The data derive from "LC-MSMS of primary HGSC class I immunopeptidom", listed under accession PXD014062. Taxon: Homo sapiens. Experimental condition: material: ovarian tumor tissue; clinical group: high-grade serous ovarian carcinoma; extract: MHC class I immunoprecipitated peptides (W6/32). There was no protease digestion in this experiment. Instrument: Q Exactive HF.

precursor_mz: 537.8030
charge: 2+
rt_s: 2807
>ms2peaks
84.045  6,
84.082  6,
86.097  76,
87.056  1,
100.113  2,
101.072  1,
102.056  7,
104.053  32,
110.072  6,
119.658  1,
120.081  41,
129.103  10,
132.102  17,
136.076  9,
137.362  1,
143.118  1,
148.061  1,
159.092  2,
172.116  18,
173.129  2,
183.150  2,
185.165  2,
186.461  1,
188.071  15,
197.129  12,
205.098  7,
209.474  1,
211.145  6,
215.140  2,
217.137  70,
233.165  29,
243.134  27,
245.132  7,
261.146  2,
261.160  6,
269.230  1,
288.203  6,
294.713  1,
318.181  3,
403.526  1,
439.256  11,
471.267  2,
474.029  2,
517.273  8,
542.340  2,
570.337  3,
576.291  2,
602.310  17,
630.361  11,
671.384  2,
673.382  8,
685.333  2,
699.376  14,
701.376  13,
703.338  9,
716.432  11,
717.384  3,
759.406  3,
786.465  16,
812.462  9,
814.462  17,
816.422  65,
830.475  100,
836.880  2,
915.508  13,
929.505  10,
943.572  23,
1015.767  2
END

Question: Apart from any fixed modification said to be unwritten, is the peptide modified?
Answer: Nope.

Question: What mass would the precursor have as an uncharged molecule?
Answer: The value is 1073.591 Da, the product of (m/z − 1.00728) and 2.

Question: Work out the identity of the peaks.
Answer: [(132.102, "y1 +I"), (261.146, "y2 +E"), (716.432, "y6"), (830.475, "y7 +N"), (245.132, "b2 +ML"), (602.310, "b5 +NSR"), (701.376, "b6 +V"), (814.462, "b7 +I"), (243.134, "y2-H2O"), (812.462, "y7-H2O"), (217.137, "a2"), (673.382, "a6"), (786.465, "a7"), (471.267, "internal-LNSR"), (84.045, "immonium E-H2O"), (86.097, "immonium L/I"), (87.056, "immonium N"), (102.056, "immonium E"), (104.053, "immonium M")]

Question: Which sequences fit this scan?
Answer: MLNSRVIEI
Probability correct: 99%

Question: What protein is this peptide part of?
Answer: Matrilysin (MMP7, P09237), residues 73 to 81.

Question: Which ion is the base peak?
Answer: That's y7 at m/z 830.475, in other words the last 7 residues (NSRVIEI), charge 1+.

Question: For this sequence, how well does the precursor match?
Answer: The calculated m/z is 537.8024, so the error is +1.1 ppm.